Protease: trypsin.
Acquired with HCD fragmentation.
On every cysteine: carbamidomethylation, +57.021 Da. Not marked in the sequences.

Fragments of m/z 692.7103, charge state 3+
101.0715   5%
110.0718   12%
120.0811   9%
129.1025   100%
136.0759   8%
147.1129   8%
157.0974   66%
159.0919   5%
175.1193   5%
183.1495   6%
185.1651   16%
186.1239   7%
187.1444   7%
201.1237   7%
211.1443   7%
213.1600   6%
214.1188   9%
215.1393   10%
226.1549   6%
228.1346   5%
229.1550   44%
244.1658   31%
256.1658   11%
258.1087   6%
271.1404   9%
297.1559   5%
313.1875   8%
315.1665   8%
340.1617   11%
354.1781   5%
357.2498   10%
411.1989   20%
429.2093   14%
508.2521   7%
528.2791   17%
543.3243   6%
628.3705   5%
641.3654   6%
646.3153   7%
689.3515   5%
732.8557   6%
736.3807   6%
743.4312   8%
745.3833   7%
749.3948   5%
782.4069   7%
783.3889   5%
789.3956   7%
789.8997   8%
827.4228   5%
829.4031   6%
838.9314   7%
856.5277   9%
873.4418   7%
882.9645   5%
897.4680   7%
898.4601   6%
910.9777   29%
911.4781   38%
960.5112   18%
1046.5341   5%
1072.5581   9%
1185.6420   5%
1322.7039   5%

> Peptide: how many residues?
17 residues.

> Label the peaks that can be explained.
m/z 147.11: y1 +K
m/z 244.17: y2 +P
m/z 357.25: y3 +L
m/z 543.32: y4 +W
m/z 1072.56: y8
m/z 1185.64: y9 +I
m/z 1322.70: y10 +H
m/z 910.98: y15++
m/z 960.51: y16++ +V
m/z 157.10: b1 +(carb)-I
m/z 256.17: b2 +V
m/z 313.19: b3 +G
m/z 226.15: y2-H2O
m/z 129.10: a1
m/z 183.15: int LP-CO
m/z 187.14: int IT-CO
m/z 211.14: int LP
m/z 215.14: int IT
m/z 228.13: int VGA
m/z 258.11: int GAE
m/z 508.25: int EIQH
m/z 101.07: Q immonium
m/z 110.07: H immonium
m/z 136.08: Y immonium
m/z 159.09: W immonium
m/z 911.48: y15++ M+1

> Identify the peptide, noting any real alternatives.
{"(carb)-IVGAEIQHITYQHWLPK": "99%"}

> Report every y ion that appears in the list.
y1, y2, y3, y4, y8, y9, y10, y15 and y16.

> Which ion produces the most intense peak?
The peak at m/z 129.1025 is a1: the first residue (I), charge 1+, minus CO.

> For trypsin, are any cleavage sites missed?
Zero.

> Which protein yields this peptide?
Peroxidasin homolog (PXDN, Q92626), residues 1021 to 1037.